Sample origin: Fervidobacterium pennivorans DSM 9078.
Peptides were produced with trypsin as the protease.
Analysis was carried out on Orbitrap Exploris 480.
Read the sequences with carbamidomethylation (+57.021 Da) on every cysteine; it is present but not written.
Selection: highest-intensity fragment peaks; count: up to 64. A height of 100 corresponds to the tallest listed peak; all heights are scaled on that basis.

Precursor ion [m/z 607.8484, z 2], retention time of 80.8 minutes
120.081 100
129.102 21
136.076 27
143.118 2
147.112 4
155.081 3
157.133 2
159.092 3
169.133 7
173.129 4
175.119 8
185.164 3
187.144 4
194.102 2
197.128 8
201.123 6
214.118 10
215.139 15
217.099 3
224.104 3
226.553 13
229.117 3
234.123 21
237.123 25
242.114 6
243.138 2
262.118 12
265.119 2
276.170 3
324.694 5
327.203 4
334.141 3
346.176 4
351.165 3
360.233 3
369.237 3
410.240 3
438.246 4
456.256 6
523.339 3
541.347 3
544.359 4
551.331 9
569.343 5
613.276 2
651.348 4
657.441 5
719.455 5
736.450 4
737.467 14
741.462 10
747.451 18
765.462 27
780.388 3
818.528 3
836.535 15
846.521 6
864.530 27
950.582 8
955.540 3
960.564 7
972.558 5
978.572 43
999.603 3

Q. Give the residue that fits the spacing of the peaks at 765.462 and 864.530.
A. It works out to 99.068, which fits valine (V) (residue mass 99.068).

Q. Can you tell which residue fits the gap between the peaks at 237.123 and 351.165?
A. The peaks are 114.042 apart, matching asparagine (N) with residue mass 114.043.

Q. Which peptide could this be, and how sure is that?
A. {"ELGRLPVVNFA": "very high"}

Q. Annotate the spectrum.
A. immonium F at 120.081, PV-CO internal at 169.133, PV internal at 197.128, VN internal at 214.118, a2 at 215.139, NF-CO internal at 234.123, y2 at 237.123, NF internal at 262.118, b5-H2O++ at 276.170, b6-H2O++ at 324.694, y3-NH3 at 334.141, y3 at 351.165, PVVN internal at 410.240, b4-H2O at 438.246, b4 at 456.256, a5 at 541.347, b5-H2O at 551.331, b5 at 569.343, a7 at 737.467, b7-H2O at 747.451, b7 at 765.462, a8 at 836.535, b8-H2O at 846.521, b8 at 864.530, a9 at 950.582, y9-NH3 at 955.540, b9-H2O at 960.564, y9 at 972.558, b9 at 978.572

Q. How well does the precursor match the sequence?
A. Taking 607.8482 as the calculated m/z, the error equals +0.3 ppm.